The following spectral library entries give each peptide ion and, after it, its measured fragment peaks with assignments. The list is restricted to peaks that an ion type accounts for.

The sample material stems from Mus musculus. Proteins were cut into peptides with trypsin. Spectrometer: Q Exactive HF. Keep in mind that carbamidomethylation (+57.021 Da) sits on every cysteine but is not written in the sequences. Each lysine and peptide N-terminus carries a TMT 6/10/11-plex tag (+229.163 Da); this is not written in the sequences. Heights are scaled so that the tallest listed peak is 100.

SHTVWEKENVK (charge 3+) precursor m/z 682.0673
110.07 [16] [imm H]
230.17 [100] [intact tag]
289.21 [6] [a1]
317.20 [12] [b1]
376.28 [30] [y1]
426.27 [6] [a2]
454.26 [9] [b2]
475.34 [5] [y2]
527.32 [3] [a3]
537.30 [3] [b3-H2O]
538.35 [4] [y5++]
555.31 [13] [b3]
589.39 [8] [y3]
636.37 [3] [b4-H2O]
654.38 [8] [b4]
695.91 [4] [y7++]
700.42 [5] [y4-H2O]
718.43 [6] [y4]
785.43 [4] [b9++]
840.46 [4] [b5]
969.50 [4] [b6]
How sure: 0.99

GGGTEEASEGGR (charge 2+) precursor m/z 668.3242
102.06 [35] [imm E]
112.09 [33] [imm R-NH3]
157.11 [8] [y1-H2O]
158.09 [70] [y1-NH3]
159.08 [9] [int. GT]
175.12 [95] [y1]
215.11 [15] [y2-NH3]
230.17 [96] [intact tag]
232.14 [13] [y2]
259.20 [11] [a1]
272.14 [32] [y3-NH3]
287.19 [20] [b1]
289.16 [100] [y3]
316.22 [5] [a2]
344.21 [8] [b2]
401.18 [10] [y4-NH3]
401.24 [13] [b3]
418.21 [14] [y4]
474.29 [12] [a4]
484.27 [8] [b4-H2O]
502.28 [34] [b4]
505.24 [13] [y5]
576.28 [61] [y6]
603.33 [26] [a5]
631.33 [70] [b5]
659.32 [16] [p-H2O++]
705.32 [28] [y7]
732.37 [31] [a6]
760.37 [93] [b6]
803.41 [15] [a7]
831.41 [41] [b7]
834.36 [10] [y8]
890.45 [10] [a8]
900.43 [27] [b8-H2O]
918.44 [23] [b8]
992.43 [11] [y10]
1019.48 [16] [a9]
1047.48 [12] [b9]
1049.45 [14] [y11]
How sure: 0.99

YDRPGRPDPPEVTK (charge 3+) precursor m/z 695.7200
112.09 [5] [imm R-NH3]
227.10 [6] [int. PE]
230.17 [100] [intact tag]
324.16 [11] [int. PPE]
376.28 [32] [y1]
393.23 [7] [b1]
423.22 [9] [int. PPEV]
450.28 [5] [y6++]
477.32 [25] [y2]
479.26 [9] [b6-NH3++]
487.77 [11] [b6++]
508.26 [37] [b2]
523.26 [11] [int. PGRPD]
536.30 [21] [b7++]
576.39 [18] [y3]
584.80 [8] [b8-H2O++]
585.30 [96] [b8-NH3++]
593.81 [82] [b8++]
647.33 [11] [b3-NH3]
664.36 [5] [b3]
705.44 [8] [y4]
802.49 [29] [y5]
899.54 [87] [y6]
1169.59 [7] [b8-NH3]
How sure: 0.90

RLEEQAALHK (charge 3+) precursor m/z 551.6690
101.07 [7] [imm Q]
102.06 [4] [imm E]
110.07 [82] [imm H]
230.17 [84] [intact tag]
251.15 [4] [int. LH]
257.17 [51] [y2++]
313.71 [4] [y3++]
314.70 [8] [b3++]
376.28 [100] [y1]
379.22 [22] [b4++]
434.74 [3] [b5-NH3++]
443.25 [57] [b5++]
470.26 [7] [b6-NH3++]
478.77 [34] [b6++]
482.33 [11] [b2-NH3]
495.32 [8] [y2-H2O]
513.34 [73] [y2]
514.29 [30] [b7++]
611.37 [18] [b3-NH3]
626.42 [20] [y3]
628.40 [8] [b3]
697.46 [9] [y4]
729.45 [4] [a4]
740.42 [18] [b4-NH3]
757.44 [20] [b4]
857.51 [4] [a5]
868.47 [12] [b5-NH3]
885.50 [15] [b5]
928.54 [12] [a6]
939.51 [15] [b6-NH3]
956.54 [19] [b6]
999.58 [27] [a7]
1010.55 [9] [b7-NH3]
1027.58 [25] [b7]
1112.67 [26] [a8]
1140.66 [7] [b8]
How sure: 0.99

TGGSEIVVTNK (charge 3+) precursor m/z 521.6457
102.06 [14] [imm E]
230.17 [67] [intact tag]
376.28 [100] [y1]
490.32 [16] [y2]
514.28 [2] [b4-H2O]
532.30 [9] [b4]
591.37 [22] [y3]
633.34 [20] [a5]
661.34 [64] [b5]
690.44 [8] [y4]
746.43 [9] [a6]
774.42 [30] [b6]
873.49 [7] [b7]
How sure: 0.99